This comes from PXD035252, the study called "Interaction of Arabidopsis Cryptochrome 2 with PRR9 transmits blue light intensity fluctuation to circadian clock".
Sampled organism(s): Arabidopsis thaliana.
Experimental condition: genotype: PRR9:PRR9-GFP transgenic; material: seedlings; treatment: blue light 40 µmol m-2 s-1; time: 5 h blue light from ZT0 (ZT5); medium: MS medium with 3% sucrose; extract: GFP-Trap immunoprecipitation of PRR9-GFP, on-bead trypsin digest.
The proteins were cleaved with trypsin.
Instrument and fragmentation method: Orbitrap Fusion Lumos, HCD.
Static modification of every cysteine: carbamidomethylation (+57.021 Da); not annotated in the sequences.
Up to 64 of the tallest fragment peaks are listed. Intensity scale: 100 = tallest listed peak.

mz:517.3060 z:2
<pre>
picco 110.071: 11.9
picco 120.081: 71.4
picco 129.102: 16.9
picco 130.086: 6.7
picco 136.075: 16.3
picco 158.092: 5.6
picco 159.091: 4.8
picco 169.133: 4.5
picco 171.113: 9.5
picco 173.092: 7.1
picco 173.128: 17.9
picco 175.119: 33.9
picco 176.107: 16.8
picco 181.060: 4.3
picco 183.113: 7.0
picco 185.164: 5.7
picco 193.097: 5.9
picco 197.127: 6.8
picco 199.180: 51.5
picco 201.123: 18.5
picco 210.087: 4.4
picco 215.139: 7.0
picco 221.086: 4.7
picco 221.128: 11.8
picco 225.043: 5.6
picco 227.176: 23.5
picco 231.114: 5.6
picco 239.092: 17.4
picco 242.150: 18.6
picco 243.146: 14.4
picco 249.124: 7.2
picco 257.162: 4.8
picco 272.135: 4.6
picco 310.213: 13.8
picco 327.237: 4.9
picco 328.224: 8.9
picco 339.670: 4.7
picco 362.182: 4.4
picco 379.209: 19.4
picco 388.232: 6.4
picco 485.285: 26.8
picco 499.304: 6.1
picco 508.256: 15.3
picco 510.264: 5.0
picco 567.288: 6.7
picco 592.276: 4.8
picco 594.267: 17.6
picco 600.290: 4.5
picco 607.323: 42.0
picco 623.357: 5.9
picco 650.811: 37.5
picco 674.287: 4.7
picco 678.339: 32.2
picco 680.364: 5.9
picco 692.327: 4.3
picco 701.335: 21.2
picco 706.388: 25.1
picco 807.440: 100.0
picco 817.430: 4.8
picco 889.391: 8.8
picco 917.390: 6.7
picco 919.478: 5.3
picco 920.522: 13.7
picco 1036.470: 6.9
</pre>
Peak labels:
* 120.081 = Imm-F
* 158.092 = y1-NH3
* 173.128 = int. TV-CO
* 175.119 = y1
* 183.113 = int. TV-H2O
* 197.127 = int. LT-H2O
* 199.180 = a2
* 201.123 = int. TV
* 215.139 = int. LT
* 227.176 = b2
* 310.213 = b3-H2O
* 328.224 = b3
* 362.182 = y3-NH3
* 379.209 = y3
* 508.256 = y4
* 607.323 = y5
* 706.388 = y6
* 807.440 = y7
* 920.522 = y8
Best hit: LLTVVEGFR
Chance of being right: 99%
Molecular formula: C48H80N12O13 | Theoretical neutral mass: 1032.5968 Da | Neutral mass: 1032.597 Da | Residues the ladder does not order: G7-F8